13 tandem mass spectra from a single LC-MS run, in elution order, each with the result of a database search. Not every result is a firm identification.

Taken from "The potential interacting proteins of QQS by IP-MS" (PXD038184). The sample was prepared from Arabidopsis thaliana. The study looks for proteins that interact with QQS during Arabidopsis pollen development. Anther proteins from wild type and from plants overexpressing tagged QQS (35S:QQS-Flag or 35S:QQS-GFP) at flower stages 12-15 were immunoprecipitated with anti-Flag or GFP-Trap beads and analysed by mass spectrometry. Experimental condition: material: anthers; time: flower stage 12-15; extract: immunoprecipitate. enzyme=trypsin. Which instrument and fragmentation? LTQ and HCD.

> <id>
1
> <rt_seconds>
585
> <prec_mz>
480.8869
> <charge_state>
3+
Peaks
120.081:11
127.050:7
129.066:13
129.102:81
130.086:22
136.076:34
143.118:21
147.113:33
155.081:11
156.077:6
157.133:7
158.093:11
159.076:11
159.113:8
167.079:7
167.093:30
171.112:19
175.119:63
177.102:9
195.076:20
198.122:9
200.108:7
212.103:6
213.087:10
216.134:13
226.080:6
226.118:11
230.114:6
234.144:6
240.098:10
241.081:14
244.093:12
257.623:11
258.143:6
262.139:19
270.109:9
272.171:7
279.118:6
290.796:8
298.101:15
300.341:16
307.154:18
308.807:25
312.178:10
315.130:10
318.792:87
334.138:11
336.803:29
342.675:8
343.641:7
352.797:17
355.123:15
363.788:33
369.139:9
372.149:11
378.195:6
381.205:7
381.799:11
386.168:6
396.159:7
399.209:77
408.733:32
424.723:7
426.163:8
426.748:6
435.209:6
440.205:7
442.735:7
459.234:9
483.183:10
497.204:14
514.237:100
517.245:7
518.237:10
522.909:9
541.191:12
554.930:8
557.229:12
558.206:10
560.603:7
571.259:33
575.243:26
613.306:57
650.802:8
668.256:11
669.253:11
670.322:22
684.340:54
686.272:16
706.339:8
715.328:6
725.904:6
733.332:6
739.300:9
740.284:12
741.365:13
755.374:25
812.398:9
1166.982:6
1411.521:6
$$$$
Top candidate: QEQD(cam)QAAVDSHR (prob. 60%); alternatively QE(cam)QDQAAVDSHR (prob. 5%)
Same sequence; the site is what is uncertain.
Ion assignments (top candidate): 158.093 (y1-17), 175.119 (y1), 200.108 (y3^2), 230.114 (a2), 240.098 (b2-18), 241.081 (b2-17), 257.623 (y4^2), 307.154 (y5^2), 312.178 (y2), 342.675 (y6^2), 369.139 (b3-17), 372.149 (D(cam)QA internal), 378.195 (y7^2), 381.205 (y3-18), 386.168 (b3), 399.209 (y3), 497.204 (y4-17), 514.237 (y4), 541.191 (b4-17), 558.206 (b4), 613.306 (y5), 668.256 (b5-18), 669.253 (b5-17), 684.340 (y6), 686.272 (b5), 739.300 (b6-18), 740.284 (b6-17), 755.374 (y7)

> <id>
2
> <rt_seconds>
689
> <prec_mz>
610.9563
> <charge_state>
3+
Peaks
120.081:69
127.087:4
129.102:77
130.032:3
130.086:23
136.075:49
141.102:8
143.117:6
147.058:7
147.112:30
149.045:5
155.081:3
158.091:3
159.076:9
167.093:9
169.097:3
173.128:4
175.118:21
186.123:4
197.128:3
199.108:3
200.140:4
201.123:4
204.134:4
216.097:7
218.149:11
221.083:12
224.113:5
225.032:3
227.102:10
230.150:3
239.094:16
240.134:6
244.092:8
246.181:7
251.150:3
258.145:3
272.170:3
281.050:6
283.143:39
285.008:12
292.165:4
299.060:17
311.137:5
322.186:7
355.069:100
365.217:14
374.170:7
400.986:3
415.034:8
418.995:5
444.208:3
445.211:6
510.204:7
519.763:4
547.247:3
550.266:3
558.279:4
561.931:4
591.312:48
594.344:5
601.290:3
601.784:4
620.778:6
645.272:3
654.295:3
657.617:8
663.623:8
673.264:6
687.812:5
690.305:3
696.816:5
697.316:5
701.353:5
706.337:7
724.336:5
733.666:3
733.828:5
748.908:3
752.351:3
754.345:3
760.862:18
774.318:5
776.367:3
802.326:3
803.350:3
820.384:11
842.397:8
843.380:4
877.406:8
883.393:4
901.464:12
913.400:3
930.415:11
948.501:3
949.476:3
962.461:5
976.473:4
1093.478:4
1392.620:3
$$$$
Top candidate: FYKEEE(cam)KNDPEFAK (prob. 60%); alternatively FYKEE(cam)EKNDPEFAK (prob. 10%)
Same sequence; the site is what is uncertain.
Ion assignments (top candidate): 120.081 (F immonium), 129.102 (y1-18), 130.086 (y1-17), 136.075 (Y immonium), 147.112 (y1), 200.140 (y2-18), 201.123 (y2-17), 218.149 (y2), 283.143 (a2), 311.137 (b2), 365.217 (y3), 374.170 (PEF internal), 444.208 (EE(cam)K internal), 550.266 (b4-18), 561.931 (y13^3), 591.312 (y5), 620.778 (b9^2), 687.812 (y11-18^2), 696.816 (y11^2), 697.316 (b5), 706.337 (y6), 733.828 (b11^2), 752.351 (y12-17^2), 760.862 (y12^2), 803.350 (y7-17), 820.384 (y7), 842.397 (y13^2), 883.393 (b6), 1392.620 (y11)

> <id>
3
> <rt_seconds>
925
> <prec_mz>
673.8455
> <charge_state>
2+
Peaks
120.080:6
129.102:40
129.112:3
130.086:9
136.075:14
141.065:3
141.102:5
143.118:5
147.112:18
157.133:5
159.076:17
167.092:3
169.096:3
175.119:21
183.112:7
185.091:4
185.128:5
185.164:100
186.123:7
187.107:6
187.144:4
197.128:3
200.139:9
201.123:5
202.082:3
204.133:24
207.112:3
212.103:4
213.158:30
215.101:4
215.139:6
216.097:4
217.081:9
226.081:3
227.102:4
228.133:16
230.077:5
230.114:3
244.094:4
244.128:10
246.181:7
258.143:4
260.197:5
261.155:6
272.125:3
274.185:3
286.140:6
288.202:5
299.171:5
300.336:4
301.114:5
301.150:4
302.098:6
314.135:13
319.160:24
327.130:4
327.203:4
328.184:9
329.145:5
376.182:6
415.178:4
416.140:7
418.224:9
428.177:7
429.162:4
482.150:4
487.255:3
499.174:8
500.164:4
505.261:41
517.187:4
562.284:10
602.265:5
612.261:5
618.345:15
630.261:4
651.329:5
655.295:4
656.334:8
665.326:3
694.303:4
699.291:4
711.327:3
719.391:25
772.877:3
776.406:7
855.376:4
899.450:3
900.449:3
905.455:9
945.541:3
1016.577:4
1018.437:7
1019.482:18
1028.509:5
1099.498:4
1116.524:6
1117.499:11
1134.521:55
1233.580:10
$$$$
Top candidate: IVDNE(cam)TISVDGK (prob. 75%)
Ion assignments: 129.102 (y1-18), 130.086 (y1-17), 147.112 (y1), 183.112 (IS-18 internal), 185.164 (a2), 186.123 (y2-18), 187.107 (y2-17), 187.144 (TI-28 internal), 197.128 (TI-18 internal), 201.123 (IS internal), 202.082 (DN-28 internal), 204.133 (y2), 213.158 (b2), 215.101 (VD internal), 215.139 (TI internal), 230.077 (DN internal), 272.125 (VDG internal), 301.114 (NE(cam) internal), 301.150 (y3-18), 319.160 (y3), 328.184 (b3), 329.145 (VDN internal), 416.140 (DNE(cam) internal), 418.224 (y4), 487.255 (y5-18), 505.261 (y5), 517.187 (DNE(cam)T internal), 618.345 (y6), 665.326 (precursor-17^2), 711.327 (b6-18), 719.391 (y7), 905.455 (y8), 1019.482 (y9), 1028.509 (b9), 1116.524 (y10-18), 1117.499 (y10-17), 1134.521 (y10), 1233.580 (y11)

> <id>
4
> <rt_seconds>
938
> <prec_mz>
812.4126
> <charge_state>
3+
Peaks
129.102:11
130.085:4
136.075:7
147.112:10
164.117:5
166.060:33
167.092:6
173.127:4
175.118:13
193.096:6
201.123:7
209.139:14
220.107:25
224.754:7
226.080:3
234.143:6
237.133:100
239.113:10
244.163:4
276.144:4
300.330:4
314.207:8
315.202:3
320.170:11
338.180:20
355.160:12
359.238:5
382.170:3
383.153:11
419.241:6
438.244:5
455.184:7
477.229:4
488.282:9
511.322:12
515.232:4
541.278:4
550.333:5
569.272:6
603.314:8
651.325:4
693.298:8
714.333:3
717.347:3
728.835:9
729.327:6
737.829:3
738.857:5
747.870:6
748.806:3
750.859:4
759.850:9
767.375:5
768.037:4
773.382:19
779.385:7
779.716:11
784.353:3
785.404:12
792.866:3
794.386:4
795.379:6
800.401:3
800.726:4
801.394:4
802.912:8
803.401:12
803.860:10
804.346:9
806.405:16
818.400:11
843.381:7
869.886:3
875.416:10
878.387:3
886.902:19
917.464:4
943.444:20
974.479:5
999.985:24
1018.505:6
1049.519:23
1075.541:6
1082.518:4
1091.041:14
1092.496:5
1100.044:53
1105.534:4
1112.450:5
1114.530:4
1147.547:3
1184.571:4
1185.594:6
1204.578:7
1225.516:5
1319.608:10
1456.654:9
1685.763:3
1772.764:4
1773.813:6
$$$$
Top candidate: VHTVLISTQHDE(cam)TVTNDEIAR (prob. 55%); alternatively VHTVLISTQHD(cam)ETVTNDEIAR (prob. 15%)
Same sequence; the site is what is uncertain.
Ion assignments (top candidate): 173.127 (TV-28 internal), 175.118 (y1), 201.123 (TV internal), 209.139 (a2), 237.133 (b2), 239.113 (HT internal), 314.207 (TVL internal), 320.170 (b3-18), 338.180 (b3), 359.238 (y3), 419.241 (b4-18), 488.282 (y4), 550.333 (b5), 603.314 (y5), 717.347 (y6), 728.835 (y12^2), 779.385 (y20^3), 779.716 (y20^3+i), 784.353 (y13-17^2), 792.866 (y13^2), 806.405 (precursor-18^3), 818.400 (y7), 843.381 (y14^2), 878.387 (y15-17^2), 886.902 (y15^2), 917.464 (y8), 943.444 (y16^2), 974.479 (b17^2), 999.985 (y17^2), 1018.505 (y9), 1049.519 (y18^2), 1091.041 (y19-18^2), 1100.044 (y19^2), 1204.578 (y10), 1319.608 (y11), 1456.654 (y12), 1685.763 (y14)

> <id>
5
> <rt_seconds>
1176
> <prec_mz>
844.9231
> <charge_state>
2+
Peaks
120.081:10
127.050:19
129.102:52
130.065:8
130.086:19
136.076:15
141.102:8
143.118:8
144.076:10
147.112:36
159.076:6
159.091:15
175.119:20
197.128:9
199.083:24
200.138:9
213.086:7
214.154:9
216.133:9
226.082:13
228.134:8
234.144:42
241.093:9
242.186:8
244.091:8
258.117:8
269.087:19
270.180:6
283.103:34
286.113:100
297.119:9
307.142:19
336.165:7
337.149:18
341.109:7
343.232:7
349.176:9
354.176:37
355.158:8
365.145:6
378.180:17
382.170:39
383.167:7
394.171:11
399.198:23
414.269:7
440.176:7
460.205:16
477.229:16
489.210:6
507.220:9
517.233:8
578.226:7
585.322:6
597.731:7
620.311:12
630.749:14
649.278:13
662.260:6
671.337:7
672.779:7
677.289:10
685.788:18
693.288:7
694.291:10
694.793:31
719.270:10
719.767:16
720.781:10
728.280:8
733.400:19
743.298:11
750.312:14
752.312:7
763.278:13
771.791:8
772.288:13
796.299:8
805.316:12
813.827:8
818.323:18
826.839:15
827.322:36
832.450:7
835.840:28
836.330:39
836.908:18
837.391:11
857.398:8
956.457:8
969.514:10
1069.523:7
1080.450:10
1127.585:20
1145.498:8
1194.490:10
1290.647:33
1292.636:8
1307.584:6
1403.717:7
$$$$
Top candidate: (cam)-NNIYGTHVLLEAC(cam)K (prob. 70%)
Ion assignments: 129.102 (y1-18), 130.086 (y1-17), 136.076 (Y immonium), 144.076 (a1), 147.112 (y1), 258.117 (a2), 269.087 (b2-17), 286.113 (b2), 307.142 (y2), 378.180 (y3), 382.170 (b3-17), 399.198 (b3), 489.210 (y4-18), 507.220 (y4), 620.311 (y5), 832.450 (y7), 956.457 (b8), 969.514 (y8), 1127.585 (y10), 1290.647 (y11), 1403.717 (y12)

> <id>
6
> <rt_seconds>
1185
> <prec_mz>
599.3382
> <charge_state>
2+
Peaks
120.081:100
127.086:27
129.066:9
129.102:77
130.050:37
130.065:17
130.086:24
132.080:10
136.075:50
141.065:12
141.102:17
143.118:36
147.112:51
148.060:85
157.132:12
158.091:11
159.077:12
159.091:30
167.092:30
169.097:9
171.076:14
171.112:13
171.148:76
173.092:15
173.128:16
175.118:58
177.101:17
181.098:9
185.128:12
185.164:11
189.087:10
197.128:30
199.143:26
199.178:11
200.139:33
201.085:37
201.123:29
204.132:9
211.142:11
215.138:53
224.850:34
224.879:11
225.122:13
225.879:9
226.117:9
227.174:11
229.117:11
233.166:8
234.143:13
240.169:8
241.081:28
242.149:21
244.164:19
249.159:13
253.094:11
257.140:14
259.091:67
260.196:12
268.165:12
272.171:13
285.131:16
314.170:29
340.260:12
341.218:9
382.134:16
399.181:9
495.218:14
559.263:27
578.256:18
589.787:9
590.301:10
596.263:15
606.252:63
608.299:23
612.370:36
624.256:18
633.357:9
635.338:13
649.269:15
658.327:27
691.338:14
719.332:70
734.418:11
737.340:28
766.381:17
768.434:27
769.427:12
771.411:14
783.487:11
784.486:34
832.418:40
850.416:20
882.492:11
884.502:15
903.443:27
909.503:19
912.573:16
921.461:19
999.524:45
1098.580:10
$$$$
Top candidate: VVDLIVH(cam)MSK (prob. 60%); alternatively VVDLIVHM(cam)SK (prob. 10%)
Same sequence; the site is what is uncertain.
Ion assignments (top candidate): 129.102 (y1-18), 130.086 (y1-17), 147.112 (y1), 171.148 (a2), 199.143 (b2), 234.143 (y2), 314.170 (b3), 559.263 (y4), 658.327 (y5), 771.411 (y6), 884.502 (y7), 999.524 (y8), 1098.580 (y9)

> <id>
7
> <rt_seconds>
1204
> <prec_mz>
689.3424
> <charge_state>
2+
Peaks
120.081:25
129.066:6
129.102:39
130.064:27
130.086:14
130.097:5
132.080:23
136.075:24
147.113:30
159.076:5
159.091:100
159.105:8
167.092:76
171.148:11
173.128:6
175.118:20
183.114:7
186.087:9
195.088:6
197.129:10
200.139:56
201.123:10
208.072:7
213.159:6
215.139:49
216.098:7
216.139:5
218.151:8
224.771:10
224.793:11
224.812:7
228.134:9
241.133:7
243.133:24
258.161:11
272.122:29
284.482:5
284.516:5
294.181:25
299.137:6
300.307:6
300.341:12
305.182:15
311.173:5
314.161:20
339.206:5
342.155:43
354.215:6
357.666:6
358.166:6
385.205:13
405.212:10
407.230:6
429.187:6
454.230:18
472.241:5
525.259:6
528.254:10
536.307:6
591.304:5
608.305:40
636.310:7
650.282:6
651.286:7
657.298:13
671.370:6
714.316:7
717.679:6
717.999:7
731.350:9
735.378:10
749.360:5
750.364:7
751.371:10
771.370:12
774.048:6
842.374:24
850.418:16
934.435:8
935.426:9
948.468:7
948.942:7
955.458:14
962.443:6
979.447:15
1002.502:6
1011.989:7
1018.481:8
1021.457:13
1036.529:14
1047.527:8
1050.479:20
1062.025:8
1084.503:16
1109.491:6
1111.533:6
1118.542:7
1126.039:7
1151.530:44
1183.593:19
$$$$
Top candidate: H(cam)FSVEGQLEFK (prob. 85%); alternatively (cam)-HFSVEGQLEFK (prob. 5%)
Same sequence; the site is what is uncertain.
Modified residues: carbamidomethylation on H1
Molecular formula: C63H92N16O19
Matched intensity: 30%
Bonds covered: 10 of 10
Residues whose order the peaks leave open: none
Ion assignments (top candidate): 120.081 (F immonium), 129.102 (y1-18), 130.086 (y1-17), 147.113 (y1), 167.092 (a1), 294.181 (y2), 314.161 (a2), 342.155 (b2), 357.666 (b6^2), 405.212 (y3-18), 429.187 (b3), 528.254 (b4), 536.307 (y4), 657.298 (b5), 714.316 (b6), 842.374 (b7), 955.458 (b8), 1036.529 (y9), 1084.503 (b9), 1183.593 (y10)

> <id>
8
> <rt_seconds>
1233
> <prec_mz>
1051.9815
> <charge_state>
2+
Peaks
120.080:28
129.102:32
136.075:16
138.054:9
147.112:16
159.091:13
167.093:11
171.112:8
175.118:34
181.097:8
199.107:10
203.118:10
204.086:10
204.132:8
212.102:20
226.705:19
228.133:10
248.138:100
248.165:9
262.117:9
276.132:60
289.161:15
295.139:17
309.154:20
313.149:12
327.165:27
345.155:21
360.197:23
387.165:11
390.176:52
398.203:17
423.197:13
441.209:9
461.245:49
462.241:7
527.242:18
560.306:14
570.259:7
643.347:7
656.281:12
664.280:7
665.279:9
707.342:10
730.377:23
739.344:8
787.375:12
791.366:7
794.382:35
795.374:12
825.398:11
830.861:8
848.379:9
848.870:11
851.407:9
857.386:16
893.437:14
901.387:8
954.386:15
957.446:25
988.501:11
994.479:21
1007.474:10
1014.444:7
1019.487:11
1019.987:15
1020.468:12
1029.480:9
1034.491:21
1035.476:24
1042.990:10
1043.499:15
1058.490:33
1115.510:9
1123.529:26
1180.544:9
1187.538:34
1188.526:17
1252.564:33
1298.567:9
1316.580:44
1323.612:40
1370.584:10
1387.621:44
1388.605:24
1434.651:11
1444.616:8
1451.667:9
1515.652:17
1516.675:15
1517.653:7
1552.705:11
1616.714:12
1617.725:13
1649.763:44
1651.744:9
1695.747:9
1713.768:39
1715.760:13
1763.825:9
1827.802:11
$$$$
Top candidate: (cam)-AFNPTQAEETYSM(ox)VTANR (prob. 70%)
Ion assignments: 120.080 (F immonium), 136.075 (Y immonium), 171.112 (PT-28 internal), 175.118 (y1), 181.097 (PT-18 internal), 199.107 (PT internal), 212.102 (NP internal), 248.138 (a2), 262.117 (FN internal), 276.132 (b2), 289.161 (y2), 295.139 (NPT-18 internal), 309.154 (PTQ-18 internal), 313.149 (NPT internal), 327.165 (PTQ internal), 360.197 (y3), 390.176 (b3), 398.203 (PTQA internal), 441.209 (NPTQ internal), 461.245 (y4), 527.242 (PTQAE internal), 560.306 (y5), 570.259 (b5-18), 643.347 (y6-64), 656.281 (PTQAEE internal), 707.342 (y6), 730.377 (y7-64), 787.375 (b7), 794.382 (y7), 848.379 (y15-18^2), 848.870 (y15-17^2), 857.386 (y15^2), 957.446 (y8), 1042.990 (precursor-18^2), 1043.499 (precursor-18^2+i), 1058.490 (y9), 1123.529 (y10-64), 1187.538 (y10), 1298.567 (y11-18), 1316.580 (y11), 1323.612 (y12-64), 1370.584 (y12-17), 1387.621 (y12), 1451.667 (y13-64), 1515.652 (y13), 1616.714 (y14), 1617.725 (y14+i), 1649.763 (y15-64), 1695.747 (y15-18), 1713.768 (y15), 1827.802 (y16)

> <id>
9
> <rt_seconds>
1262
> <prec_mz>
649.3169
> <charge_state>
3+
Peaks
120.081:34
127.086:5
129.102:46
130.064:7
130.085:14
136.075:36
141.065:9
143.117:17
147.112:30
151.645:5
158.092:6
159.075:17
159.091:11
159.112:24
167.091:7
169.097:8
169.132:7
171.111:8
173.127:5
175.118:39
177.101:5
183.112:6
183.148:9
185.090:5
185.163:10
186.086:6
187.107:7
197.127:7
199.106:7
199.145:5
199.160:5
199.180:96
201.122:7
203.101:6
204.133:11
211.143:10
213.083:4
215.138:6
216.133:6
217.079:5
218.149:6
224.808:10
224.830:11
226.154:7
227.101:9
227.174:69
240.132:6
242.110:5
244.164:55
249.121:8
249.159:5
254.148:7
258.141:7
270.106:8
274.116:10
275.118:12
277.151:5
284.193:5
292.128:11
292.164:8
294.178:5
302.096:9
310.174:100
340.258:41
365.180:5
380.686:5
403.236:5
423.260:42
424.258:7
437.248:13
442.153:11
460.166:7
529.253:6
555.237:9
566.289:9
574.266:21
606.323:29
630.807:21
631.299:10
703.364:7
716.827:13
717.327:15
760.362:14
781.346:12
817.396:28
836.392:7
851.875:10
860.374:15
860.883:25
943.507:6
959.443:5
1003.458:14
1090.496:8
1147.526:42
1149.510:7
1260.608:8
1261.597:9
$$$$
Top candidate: LIGTEGDIGSWGH(cam)EYVR (prob. 75%)
Ion assignments: 136.075 (Y immonium), 158.092 (y1-17), 159.091 (W immonium), 175.118 (y1), 199.180 (a2), 227.174 (b2), 240.132 (IGS-18 internal), 258.141 (IGS internal), 284.193 (b3), 302.096 (EGD internal), 380.686 (y5^2), 437.248 (y3), 566.289 (y4), 574.266 (y9^2), 630.807 (y10^2), 716.827 (y12^2), 717.327 (y12^2+i), 760.362 (y5), 781.346 (y13^2), 817.396 (y6), 851.875 (y15-17^2), 860.374 (y15^2), 860.883 (y15^2+i), 1003.458 (y7), 1090.496 (y8), 1147.526 (y9), 1260.608 (y10)

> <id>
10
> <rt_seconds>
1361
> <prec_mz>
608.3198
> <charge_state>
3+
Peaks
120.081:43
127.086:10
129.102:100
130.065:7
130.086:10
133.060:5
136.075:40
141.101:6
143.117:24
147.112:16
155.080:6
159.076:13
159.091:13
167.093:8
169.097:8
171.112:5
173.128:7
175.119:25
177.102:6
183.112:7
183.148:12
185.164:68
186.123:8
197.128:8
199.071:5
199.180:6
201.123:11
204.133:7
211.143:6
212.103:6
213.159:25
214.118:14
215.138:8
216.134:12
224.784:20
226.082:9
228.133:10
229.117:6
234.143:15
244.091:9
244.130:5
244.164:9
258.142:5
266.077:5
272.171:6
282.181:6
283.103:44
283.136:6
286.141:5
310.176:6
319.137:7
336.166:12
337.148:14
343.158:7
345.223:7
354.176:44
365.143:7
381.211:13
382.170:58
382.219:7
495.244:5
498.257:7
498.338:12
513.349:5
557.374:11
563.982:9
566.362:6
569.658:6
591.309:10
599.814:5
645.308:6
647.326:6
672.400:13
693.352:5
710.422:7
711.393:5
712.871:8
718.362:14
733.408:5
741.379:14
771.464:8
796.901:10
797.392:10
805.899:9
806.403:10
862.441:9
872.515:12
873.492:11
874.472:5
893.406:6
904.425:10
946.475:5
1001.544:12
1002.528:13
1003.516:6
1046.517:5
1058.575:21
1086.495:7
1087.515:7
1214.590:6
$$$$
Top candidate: VLEGPLKEE(cam)YNIFSK (prob. 20%); alternatively VLEGPLKE(cam)EYNIFSK (prob. 15%)
Same sequence; the site is what is uncertain.
Ion assignments (top candidate): 120.081 (F immonium), 129.102 (y1-18), 130.086 (y1-17), 136.075 (Y immonium), 147.112 (y1), 185.164 (a2), 213.159 (b2), 216.134 (y2-18), 234.143 (y2), 381.211 (y3), 591.309 (y5-17), 712.871 (y11^2), 741.379 (y12^2), 796.901 (y13-18^2), 797.392 (y13-17^2), 805.899 (y13^2), 806.403 (y13^2+i), 862.441 (y14^2), 1086.495 (y8), 1214.590 (y9)

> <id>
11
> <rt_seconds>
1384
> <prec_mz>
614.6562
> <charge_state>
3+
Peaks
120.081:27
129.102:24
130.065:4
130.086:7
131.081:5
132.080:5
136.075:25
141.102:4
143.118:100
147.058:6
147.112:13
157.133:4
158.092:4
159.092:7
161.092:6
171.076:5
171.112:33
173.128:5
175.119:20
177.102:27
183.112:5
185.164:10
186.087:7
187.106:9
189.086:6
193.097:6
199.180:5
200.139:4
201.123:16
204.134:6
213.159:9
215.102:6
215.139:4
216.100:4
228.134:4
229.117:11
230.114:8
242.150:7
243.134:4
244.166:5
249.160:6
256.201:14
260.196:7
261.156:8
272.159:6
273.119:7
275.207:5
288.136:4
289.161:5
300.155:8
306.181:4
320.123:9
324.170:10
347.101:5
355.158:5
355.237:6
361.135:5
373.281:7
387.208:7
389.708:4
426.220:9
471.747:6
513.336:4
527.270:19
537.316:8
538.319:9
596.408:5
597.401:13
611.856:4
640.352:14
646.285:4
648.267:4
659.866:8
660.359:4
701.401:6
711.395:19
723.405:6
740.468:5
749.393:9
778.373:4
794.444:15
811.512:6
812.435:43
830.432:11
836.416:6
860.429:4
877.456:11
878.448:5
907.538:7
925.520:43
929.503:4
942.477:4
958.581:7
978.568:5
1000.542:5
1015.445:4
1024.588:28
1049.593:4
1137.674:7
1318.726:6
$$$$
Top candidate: AVTSGDC(pam)LVITALTHNR (prob. 70%)
Ion assignments: 143.118 (a2), 158.092 (y1-17), 171.112 (b2), 175.119 (y1), 244.166 (a3), 272.159 (b3), 289.161 (y2), 347.101 (GDC(pam) internal), 361.135 (TSGD internal), 387.208 (C(pam)LV internal), 426.220 (y3), 527.270 (y4), 640.352 (y5), 711.395 (y6), 812.435 (y7), 877.456 (y16-17^2), 925.520 (y8), 1024.588 (y9), 1137.674 (y10)

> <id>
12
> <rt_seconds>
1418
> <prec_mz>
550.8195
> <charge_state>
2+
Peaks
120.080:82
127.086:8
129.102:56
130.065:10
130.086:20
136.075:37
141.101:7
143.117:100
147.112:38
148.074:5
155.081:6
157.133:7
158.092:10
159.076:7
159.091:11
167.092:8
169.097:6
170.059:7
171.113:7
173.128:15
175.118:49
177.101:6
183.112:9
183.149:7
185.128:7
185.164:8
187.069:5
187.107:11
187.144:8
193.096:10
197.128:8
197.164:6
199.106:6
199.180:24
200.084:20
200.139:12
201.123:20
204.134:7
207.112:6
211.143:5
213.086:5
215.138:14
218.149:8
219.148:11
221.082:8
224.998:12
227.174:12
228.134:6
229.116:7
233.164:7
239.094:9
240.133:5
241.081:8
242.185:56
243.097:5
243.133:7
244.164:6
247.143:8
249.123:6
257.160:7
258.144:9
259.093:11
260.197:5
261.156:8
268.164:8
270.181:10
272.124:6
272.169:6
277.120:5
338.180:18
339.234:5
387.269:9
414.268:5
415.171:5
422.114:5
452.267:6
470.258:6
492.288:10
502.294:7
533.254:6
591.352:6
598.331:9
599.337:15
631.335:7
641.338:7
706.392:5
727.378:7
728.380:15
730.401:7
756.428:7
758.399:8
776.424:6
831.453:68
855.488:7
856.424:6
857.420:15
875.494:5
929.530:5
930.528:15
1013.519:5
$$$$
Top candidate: (cam)-LVTVEDIVR (prob. 85%)
Modified residues: carbamidomethylation on the N-terminus
Molecular formula: C48H85N13O16
Matched intensity: 29%
Bonds covered: 7 of 8
Residues whose order the peaks leave open: I7-V8
Ion assignments: 143.117 (a1), 158.092 (y1-17), 171.113 (b1), 175.118 (y1), 242.185 (a2), 257.160 (y2-17), 270.181 (b2), 387.269 (y3), 502.294 (y4), 599.337 (b5), 631.335 (y5), 730.401 (y6), 831.453 (y7), 930.528 (y8)

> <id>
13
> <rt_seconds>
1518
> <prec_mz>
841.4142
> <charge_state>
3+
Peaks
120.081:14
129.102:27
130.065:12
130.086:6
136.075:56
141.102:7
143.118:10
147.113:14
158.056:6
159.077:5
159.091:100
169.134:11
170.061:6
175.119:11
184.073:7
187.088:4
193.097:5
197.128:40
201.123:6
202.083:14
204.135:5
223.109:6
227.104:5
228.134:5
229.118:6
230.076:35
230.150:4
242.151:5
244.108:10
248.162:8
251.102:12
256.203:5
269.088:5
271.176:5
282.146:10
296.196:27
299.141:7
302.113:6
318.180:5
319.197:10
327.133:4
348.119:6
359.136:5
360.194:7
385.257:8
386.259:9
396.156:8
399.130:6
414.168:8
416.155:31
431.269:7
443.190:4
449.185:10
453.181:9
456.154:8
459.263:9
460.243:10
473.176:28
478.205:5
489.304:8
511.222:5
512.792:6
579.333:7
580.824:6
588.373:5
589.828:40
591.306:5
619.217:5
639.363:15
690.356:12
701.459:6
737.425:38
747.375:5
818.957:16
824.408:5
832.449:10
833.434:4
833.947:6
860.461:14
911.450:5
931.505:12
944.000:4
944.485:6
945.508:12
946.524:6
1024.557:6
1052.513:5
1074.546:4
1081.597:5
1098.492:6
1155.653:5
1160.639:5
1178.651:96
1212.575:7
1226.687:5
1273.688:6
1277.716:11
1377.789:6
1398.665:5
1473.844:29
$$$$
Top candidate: NDWGYSYYPVVPGH(cam)EIVGIATK (prob. 50%); alternatively NDWGYSYYPVVPGHE(cam)IVGIATK (prob. 20%)
Same sequence; the site is what is uncertain.
Ion assignments (top candidate): 129.102 (y1-18), 130.086 (y1-17), 136.075 (Y immonium), 147.113 (y1), 159.091 (W immonium), 169.134 (PV-28 internal), 197.128 (PV internal), 202.083 (a2), 223.109 (YS-28 internal), 230.076 (b2), 230.150 (y2-18), 242.151 (GIA internal), 244.108 (WG internal), 248.162 (y2), 251.102 (YS internal), 296.196 (PVV internal), 299.141 (YY-28 internal), 302.113 (DW internal), 319.197 (y3), 327.133 (YY internal), 359.136 (DWG internal), 360.194 (YPV internal), 396.156 (YSY-18 internal), 399.130 (b3-17), 414.168 (YSY internal), 416.155 (b3), 456.154 (b4-17), 459.263 (YPVV internal), 473.176 (b4), 478.205 (PGH(cam)E internal), 489.304 (y5), 511.222 (SYYP internal), 512.792 (y9^2), 580.824 (y11-18^2), 588.373 (y6), 589.828 (y11^2), 619.217 (b5-17), 639.363 (y12^2), 690.356 (PGH(cam)EIV internal), 701.459 (y7), 737.425 (y14^2), 818.957 (y15^2), 944.000 (y17^2), 1081.597 (y10), 1160.639 (y11-18), 1178.651 (y11), 1277.716 (y12), 1473.844 (y14)